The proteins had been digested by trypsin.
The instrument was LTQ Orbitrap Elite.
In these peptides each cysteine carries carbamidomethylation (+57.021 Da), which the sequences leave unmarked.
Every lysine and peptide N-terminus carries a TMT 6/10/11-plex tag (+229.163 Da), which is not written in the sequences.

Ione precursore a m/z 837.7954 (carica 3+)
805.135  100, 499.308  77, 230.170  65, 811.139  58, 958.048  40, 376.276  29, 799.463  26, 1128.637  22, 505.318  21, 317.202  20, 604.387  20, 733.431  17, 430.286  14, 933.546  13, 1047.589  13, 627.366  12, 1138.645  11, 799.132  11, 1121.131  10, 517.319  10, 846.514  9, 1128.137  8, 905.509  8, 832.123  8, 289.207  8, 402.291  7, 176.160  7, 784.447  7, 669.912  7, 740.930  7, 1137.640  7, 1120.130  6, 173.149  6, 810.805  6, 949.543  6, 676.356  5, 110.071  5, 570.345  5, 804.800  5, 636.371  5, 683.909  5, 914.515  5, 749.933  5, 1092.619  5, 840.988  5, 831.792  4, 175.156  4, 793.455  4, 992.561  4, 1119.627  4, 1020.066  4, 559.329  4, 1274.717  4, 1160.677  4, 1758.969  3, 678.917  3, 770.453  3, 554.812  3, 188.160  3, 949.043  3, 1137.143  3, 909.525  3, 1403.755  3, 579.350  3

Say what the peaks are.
{"cleaved tag": 230.170, "a1": 289.207, "b1": 317.202, "y1": 376.276, "a2": 402.291, "b2": 430.286, "b3-98": 499.308, "y2": 505.318, "b6^2": 554.812, "b7-98^2": 570.345, "y3": 604.387, "b8-98^2": 627.366, "b8^2": 676.356, "b9-98^2": 683.909, "y4": 733.431, "b10-98^2": 740.930, "b11-98^2": 784.447, "precursor-98^3": 805.135, "precursor-18^3": 831.792, "precursor-17^3": 832.123, "b12-98^2": 840.988, "y5": 846.514, "b13-98^2": 905.509, "y12^2": 909.525, "y6": 933.546, "y13-18^2": 949.043, "y13-17^2": 949.543, "y13^2": 958.048, "y14-98^2": 992.561, "y7": 1047.589, "y8": 1160.677, "y9": 1274.717, "y10": 1403.755}

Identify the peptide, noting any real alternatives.
- SLS[Phospho]PGKENINSLEVEK: 99%

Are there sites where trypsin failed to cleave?
Yes, 1: after K6.